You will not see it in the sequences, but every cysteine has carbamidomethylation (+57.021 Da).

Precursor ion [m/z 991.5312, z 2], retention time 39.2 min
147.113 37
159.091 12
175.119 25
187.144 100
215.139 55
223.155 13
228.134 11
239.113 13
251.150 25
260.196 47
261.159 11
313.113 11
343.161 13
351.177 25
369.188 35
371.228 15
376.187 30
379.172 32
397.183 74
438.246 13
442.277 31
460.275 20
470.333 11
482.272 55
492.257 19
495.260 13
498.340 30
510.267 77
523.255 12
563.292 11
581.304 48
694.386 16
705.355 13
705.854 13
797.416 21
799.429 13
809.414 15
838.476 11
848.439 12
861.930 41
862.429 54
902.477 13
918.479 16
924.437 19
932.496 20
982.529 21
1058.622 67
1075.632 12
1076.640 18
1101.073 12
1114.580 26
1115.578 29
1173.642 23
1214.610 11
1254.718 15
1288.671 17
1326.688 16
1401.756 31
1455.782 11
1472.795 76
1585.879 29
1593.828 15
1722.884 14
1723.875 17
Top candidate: TGTHLALDDIRESIAELK
Certainty: 99%
Modified residues: none | Chemical formula: C85H144N24O30 | Mass error: -0.1 ppm | Intensity explained: 63% | Backbone bonds with an ion: 11 of 17 | Taxon: Aliivibrio salmonicida | Observed mass: 1981.048 Da | Stretches of unproven order: T1-H4, I10-S13
Ion assignments:
147.11	y1
260.20	y2
460.28	y4
1058.62	y9
1173.64	y10
1288.67	y11
1401.76	y12
1472.80	y13
1585.88	y14
397.18	b4
510.27	b5
581.30	b6
694.39	b7
809.41	b8
924.44	b9
705.36	b13²⁺
1593.83	b15
797.42	b15²⁺
861.93	b16²⁺
918.48	b17²⁺
371.23	y3-H2O
1455.78	y13-NH3
932.50	y17-NH3²⁺
379.17	b4-H2O
492.26	b5-H2O
563.29	b6-H2O
369.19	a4
482.27	a5
982.53	precursor-H2O²⁺
223.16	int HL-CO
239.11	int TH
251.15	int HL
705.85	b13²⁺ 13C
862.43	b16²⁺ 13C

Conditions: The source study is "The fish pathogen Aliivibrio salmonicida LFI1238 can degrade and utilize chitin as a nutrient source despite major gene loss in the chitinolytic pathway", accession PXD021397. Sample organism: Aliivibrio salmonicida LFI1238. Experimental condition: strain: LFI1238; medium: minimal medium with 1% beta-chitin as sole carbon source; time: mid-exponential phase. Digestion enzyme: trypsin. These are HCD spectra acquired on Q Exactive.